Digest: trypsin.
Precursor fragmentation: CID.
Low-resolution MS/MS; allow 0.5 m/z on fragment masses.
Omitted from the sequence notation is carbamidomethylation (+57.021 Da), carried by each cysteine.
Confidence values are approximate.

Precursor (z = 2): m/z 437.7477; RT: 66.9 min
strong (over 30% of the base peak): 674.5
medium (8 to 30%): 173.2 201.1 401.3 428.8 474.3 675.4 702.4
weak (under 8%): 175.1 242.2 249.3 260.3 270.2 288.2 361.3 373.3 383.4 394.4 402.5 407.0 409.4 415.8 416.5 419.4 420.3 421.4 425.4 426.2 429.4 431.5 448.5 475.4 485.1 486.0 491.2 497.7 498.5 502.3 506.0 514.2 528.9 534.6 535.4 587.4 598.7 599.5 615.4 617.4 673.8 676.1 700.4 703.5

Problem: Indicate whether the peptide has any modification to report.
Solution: No, there is none to report.

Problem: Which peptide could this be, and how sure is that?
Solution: SIGDIELK - 99%

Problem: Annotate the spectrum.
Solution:
674.5  y6
201.1  b2
373.3  b4
173.2  a2
587.4  a6
428.8  precursor-H2O²⁺
675.4  y6 M+1

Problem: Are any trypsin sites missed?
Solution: No missed cleavages.

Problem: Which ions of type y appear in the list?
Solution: y6.

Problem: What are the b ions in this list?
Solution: b2 and b4.